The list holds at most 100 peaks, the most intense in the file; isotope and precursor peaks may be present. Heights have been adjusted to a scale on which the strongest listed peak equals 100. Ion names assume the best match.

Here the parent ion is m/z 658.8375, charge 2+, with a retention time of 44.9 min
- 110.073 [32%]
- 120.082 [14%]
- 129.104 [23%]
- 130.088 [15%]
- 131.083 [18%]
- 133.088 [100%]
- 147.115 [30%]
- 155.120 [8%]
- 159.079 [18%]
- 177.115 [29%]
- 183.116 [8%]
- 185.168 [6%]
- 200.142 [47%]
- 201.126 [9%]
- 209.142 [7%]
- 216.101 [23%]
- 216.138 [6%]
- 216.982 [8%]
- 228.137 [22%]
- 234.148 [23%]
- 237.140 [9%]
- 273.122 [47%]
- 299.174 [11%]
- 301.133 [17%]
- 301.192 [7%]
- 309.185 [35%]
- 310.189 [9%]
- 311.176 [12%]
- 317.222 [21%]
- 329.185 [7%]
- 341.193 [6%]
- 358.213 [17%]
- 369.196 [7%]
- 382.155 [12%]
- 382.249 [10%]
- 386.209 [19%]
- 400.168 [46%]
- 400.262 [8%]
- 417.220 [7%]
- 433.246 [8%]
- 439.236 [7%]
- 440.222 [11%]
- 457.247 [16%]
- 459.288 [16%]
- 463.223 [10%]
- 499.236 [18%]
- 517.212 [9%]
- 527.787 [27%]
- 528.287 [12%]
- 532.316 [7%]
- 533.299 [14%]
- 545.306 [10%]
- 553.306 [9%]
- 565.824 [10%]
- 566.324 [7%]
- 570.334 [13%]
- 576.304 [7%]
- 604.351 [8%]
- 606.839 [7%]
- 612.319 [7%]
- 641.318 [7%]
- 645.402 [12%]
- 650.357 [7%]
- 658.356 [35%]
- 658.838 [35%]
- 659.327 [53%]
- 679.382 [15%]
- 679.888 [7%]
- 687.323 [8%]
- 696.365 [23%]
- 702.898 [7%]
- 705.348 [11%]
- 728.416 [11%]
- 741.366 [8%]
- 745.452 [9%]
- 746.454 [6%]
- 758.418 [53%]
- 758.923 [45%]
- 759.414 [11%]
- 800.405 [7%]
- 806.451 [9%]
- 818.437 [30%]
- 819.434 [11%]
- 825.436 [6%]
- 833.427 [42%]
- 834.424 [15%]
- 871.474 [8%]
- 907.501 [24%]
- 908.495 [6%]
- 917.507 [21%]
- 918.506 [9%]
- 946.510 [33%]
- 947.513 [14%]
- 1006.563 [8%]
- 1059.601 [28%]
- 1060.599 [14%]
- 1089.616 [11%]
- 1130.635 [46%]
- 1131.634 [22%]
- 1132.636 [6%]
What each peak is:
immonium H	110.073
immonium F	120.082
y1-H2O	129.104
y1-NH3	130.088
y1	147.115
y2-H2O	216.138
y2	234.148
b3-H2O	382.155
b3	400.168
y4	463.223
b4	499.236
y9++	527.787
y9++ M+1	528.287
y5	576.304
b5	612.319
precursor++	658.838
y6	705.348
b6	741.366
y7	818.437
y7 M+1	819.434
y8	917.507
y8 M+1	918.506
Sequence: DFHVLEINDSK
Confidence in the match: near certain
PTMs: none; Chemical formula: C58H89N15O20; Calculated monoisotopic mass: 1315.6408 Da; Explained intensity: 24%; Backbone bonds with an ion: 8 of 10; Observed mass: 1315.660 Da; Order taken from the database: D1-F2, N8-D9

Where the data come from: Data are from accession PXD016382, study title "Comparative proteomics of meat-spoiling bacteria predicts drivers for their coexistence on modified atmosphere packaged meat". Recorded for this sample: material: bacterial cells; medium: meat simulation medium; time: exponential growth phase. Cleaved with trypsin. Fragmentation by HCD; spectra measured on Q Exactive HF-X.